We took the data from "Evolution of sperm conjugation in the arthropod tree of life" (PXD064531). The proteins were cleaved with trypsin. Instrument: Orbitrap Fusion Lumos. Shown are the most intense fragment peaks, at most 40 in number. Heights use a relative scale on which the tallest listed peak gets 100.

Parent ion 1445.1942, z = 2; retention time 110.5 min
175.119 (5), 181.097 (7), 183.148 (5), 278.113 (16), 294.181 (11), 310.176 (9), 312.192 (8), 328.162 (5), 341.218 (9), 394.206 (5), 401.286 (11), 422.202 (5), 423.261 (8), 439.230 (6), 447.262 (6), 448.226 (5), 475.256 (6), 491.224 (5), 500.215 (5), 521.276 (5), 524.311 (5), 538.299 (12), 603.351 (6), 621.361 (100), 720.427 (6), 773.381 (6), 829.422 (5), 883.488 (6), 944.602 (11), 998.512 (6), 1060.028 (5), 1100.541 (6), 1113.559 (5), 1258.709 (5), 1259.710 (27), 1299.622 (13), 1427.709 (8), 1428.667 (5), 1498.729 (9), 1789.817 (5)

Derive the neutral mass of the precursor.
Subtract 1.00728 from the m/z and multiply the result by 2: 2888.374 Da.

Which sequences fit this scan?
YNLGDPIGGNVYQAQWDDYVPTLYK - 99%

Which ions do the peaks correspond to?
{"y2": 310.176, "y3": 423.261, "y4": 524.311, "y5": 621.361, "y6": 720.427, "y7": 883.488, "y8": 998.512, "y9": 1113.559, "y10": 1299.622, "y11": 1427.709, "y12": 1498.729, "y14": 1789.817, "b2": 278.113, "b4": 448.226, "b7": 773.381, "b11": 1100.541, "y5-18": 603.351, "int(PTL-18)": 294.181, "int(PTL)": 312.192, "int(QAQ)": 328.162, "int(PIGGN)": 439.230, "int(PTLY)": 475.256, "int(YQAQ)": 491.224, "int(PIGGNV)": 538.299}

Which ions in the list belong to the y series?
y2, y3, y4, y5, y6, y7, y8, y9, y10, y11, y12 and y14.

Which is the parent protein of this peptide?
Phosphatidylethanolamine-binding protein (g.11373, A0A1B6FZA6, Cuerna arida), residues 193 to 217 (other genes whose proteins hold it: 1).

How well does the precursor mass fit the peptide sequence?
The expected m/z is 1445.1901, making the error +2.8 ppm.

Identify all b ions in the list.
b2, b4, b7 and b11.